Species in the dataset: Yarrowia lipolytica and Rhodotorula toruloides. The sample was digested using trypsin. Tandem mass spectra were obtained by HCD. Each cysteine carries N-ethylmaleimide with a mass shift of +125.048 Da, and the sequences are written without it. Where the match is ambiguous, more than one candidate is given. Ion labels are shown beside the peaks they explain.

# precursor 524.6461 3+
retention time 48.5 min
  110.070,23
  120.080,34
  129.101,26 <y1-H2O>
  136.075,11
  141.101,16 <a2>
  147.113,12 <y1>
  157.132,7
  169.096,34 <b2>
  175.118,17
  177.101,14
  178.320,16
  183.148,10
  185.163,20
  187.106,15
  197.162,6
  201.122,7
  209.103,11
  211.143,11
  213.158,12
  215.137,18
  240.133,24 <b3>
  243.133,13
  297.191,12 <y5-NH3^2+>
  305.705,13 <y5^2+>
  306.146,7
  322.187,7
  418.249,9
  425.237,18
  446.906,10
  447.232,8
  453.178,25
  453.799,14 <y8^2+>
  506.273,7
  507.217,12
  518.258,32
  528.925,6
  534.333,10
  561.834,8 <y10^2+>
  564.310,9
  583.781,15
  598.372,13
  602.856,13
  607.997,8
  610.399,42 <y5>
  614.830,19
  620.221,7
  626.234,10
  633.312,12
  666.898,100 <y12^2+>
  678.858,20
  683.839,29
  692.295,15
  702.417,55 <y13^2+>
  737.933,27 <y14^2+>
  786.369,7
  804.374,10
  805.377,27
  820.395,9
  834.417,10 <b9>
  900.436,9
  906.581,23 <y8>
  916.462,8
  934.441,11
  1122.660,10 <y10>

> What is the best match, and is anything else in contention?
* PAAPISEPAKPPLRK (prob. 0.99)

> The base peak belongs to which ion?
The peak at m/z 666.898 is assigned to y12^2+, which represents the last 12 residues (PISEPAKPPLRK), charge 2+.

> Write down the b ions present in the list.
b2, b3 and b9.